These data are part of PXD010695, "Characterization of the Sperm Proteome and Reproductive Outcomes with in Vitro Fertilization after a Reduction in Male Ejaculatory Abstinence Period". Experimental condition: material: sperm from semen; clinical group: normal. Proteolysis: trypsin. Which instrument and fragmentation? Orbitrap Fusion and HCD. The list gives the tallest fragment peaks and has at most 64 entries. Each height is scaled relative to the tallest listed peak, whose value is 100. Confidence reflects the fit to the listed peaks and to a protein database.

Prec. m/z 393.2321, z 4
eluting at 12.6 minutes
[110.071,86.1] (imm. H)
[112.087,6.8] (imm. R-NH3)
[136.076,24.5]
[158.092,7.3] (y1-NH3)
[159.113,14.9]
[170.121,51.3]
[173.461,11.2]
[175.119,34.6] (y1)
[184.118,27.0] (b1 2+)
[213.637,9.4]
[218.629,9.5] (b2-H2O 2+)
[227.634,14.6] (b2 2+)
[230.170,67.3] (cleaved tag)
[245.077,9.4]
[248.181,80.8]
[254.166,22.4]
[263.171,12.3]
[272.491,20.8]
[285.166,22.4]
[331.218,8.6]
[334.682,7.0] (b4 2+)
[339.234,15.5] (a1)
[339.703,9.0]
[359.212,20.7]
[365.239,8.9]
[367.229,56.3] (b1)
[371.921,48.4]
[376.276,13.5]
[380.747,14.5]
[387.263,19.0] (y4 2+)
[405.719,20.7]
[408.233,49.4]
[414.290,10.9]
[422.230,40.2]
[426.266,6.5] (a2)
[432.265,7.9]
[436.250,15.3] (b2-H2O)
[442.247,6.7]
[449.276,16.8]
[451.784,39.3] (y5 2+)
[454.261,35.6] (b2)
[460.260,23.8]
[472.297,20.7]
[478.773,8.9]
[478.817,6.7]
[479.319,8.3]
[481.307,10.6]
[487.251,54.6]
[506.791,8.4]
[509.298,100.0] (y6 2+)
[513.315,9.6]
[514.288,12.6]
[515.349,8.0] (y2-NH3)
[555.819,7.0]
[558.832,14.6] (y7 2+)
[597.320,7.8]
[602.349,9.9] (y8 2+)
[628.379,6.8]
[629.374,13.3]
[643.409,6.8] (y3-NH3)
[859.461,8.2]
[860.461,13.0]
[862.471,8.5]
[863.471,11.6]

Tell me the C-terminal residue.
The residue is arginine (R).

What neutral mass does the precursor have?
That works out to 1568.899 Da: (m/z − 1.00728) × 4.

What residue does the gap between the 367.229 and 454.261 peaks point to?
For a gap of 87.032, the match is serine (S), with residue mass 87.032.

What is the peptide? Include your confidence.
[TMT6plex]-HSVDELQK[TMT6plex]R
Confidence in the match: very strong, 99%